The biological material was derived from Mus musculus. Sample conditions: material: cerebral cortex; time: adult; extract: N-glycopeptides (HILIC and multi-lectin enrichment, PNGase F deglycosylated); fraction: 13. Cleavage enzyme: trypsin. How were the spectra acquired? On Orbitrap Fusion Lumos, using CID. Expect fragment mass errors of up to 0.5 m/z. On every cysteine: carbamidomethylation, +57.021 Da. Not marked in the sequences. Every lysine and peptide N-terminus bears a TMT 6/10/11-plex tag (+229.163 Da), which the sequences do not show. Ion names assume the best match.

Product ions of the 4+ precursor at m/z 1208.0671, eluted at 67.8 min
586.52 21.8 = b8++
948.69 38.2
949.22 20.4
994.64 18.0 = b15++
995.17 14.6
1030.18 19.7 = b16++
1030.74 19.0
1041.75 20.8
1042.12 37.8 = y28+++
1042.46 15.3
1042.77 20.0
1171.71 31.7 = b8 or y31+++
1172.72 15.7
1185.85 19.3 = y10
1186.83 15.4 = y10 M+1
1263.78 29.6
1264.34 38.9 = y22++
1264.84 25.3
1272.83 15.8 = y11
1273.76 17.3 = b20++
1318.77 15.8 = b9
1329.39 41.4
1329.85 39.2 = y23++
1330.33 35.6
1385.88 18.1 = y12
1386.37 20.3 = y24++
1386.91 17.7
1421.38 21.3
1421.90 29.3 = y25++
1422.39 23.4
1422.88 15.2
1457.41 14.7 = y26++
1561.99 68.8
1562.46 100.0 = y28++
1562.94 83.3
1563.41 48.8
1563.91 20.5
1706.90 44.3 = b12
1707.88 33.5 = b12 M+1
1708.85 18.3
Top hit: VYDACM(+15.99)DAFDCLPLAALMN(+0.98)QQFLCVHGGLSPEINTLDDIR
Reliability: outside chance
Other possibilities: VYDACM(+15.99)DAFDCLPLAALMNQQFLCVHGGLSPEIN(+0.98)TLDDIR (outside chance); VYDACM(+15.99)DAFDCLPLAALMNQ(+0.98)QFLCVHGGLSPEINTLDDIR (outside chance); VYDACM(+15.99)DAFDCLPLAALMNQQFLCVHGGLSPEINTLDDIR at M+1 (outside chance)
Neutral mass: 4828.239 Da